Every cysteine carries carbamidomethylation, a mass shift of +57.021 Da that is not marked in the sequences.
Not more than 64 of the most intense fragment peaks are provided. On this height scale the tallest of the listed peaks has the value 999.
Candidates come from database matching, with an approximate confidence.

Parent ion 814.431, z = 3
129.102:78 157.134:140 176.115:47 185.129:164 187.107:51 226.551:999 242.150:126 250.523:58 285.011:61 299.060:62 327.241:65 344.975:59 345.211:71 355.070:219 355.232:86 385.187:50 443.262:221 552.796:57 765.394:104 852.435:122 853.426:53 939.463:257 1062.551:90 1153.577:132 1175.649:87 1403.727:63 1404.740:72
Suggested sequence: LAGLLADHGVDLLDVSSGGAHPAQK (prob. 90%)
Modifications: none
Calculated mass: 2440.2710 Da
Neutral mass: 2440.271 Da
Residues the ladder does not order: L1-A2, L5-D11, G18-H21, P22-K25
Identified fragments: 443.262 is y4, 765.394 is y8, 852.435 is y9, 939.463 is y10, 1153.577 is y12, 185.129 is b2, 242.150 is b3, 355.232 is b4, 1062.551 is b11, 1175.649 is b12, 1403.727 is b14, 129.102 is y1-18, 157.134 is a2, 327.241 is a4, 187.107 is int. VS, 1404.740 is b14+i

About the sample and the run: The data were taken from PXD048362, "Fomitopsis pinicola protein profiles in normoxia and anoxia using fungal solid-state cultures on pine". organism=Fomitopsis pinicola. Digestion was done with trypsin. The peptides were measured on Orbitrap Exploris 480.